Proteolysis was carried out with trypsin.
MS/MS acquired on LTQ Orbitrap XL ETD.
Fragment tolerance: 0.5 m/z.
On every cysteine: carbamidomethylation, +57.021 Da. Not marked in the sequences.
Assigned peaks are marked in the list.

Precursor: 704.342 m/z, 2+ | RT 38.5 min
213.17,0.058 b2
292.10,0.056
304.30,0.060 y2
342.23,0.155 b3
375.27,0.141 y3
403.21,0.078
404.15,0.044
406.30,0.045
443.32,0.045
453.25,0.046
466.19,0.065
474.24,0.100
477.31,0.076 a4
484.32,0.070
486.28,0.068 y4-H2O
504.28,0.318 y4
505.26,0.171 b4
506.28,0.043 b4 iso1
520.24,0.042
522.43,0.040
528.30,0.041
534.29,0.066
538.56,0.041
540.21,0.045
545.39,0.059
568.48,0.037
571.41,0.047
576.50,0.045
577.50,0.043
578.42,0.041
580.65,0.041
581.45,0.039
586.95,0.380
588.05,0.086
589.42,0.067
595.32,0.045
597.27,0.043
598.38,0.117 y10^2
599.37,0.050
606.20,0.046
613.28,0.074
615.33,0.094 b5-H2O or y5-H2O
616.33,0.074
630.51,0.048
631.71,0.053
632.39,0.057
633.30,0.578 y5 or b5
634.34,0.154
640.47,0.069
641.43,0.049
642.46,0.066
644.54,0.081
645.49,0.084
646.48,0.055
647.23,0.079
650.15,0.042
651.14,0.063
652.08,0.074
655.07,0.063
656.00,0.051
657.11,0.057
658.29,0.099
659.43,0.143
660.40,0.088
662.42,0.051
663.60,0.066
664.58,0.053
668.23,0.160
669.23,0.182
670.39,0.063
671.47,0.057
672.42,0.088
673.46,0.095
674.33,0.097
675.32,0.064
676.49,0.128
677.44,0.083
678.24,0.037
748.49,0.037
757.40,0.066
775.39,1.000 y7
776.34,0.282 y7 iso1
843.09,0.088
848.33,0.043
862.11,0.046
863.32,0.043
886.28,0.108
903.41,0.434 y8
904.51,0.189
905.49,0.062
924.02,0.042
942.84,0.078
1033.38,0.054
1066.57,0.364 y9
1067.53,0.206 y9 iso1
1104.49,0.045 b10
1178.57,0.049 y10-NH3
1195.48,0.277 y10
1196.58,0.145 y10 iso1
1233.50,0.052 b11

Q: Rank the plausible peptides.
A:
#1 VLEYQAAEEAER, high, 99%

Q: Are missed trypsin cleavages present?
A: Missed cleavages: none.

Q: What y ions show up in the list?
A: y2, y3, y4, y7, y8, y9 and y10.

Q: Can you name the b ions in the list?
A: b2, b3, b4, b10 and b11.

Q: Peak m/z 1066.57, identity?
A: The annotation at m/z 1066.57 is y9, which stands for the last 9 residues (YQAAEEAER), charge 1+.